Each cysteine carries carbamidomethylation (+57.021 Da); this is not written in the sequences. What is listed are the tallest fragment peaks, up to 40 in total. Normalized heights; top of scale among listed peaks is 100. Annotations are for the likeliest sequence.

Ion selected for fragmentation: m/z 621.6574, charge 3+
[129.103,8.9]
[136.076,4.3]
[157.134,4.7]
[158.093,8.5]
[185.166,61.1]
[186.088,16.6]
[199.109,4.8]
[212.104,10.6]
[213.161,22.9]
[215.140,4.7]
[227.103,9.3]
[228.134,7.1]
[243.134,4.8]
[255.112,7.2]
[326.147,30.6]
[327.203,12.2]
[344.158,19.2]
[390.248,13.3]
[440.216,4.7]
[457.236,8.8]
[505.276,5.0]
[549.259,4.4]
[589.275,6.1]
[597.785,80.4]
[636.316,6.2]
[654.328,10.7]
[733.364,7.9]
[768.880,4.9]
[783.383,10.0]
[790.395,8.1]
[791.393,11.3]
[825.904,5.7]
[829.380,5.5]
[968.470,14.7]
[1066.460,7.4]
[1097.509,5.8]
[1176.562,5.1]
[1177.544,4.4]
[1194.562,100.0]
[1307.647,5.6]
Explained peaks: 390.248: y3 +SRK | 505.276: y4 +D | 636.316: y5 +M | 783.383: y6 +F | 968.470: y8 +GQ | 1097.509: y9 +E | 549.259: y9++ | 1194.562: y10 +P | 597.785: y10++ | 1307.647: y11 +I | 654.328: y11++ | 733.364: y13++ +SA | 768.880: y14++ +A | 825.904: y15++ +N | 213.161: b2 +VL | 327.203: b3 +N | 129.103: y1-H2O | 1176.562: y10-H2O | 1177.544: y10-NH3 | 589.275: y10-NH3++ | 185.166: a2 | 158.093: NA-CO internal | 186.088: NA internal | 199.109: PE-CO internal | 227.103: PE internal | 228.134: LN internal | 344.158: NASA internal
Top candidate: VLNASAIPEGQFMDSRK
How sure: 0.99
Modified residues: none; Calculated monoisotopic mass: 1861.9356 Da; Error: +7.9 ppm; Bonds covered: 11 of 16

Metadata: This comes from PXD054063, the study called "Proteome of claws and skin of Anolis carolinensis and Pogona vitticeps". The study's record names Anolis carolinensis and Pogona vitticeps. Sample details: material: back skin. The digesting enzyme was trypsin. For these measurements the instrument was Orbitrap Exploris 480 and fragmentation was done by HCD.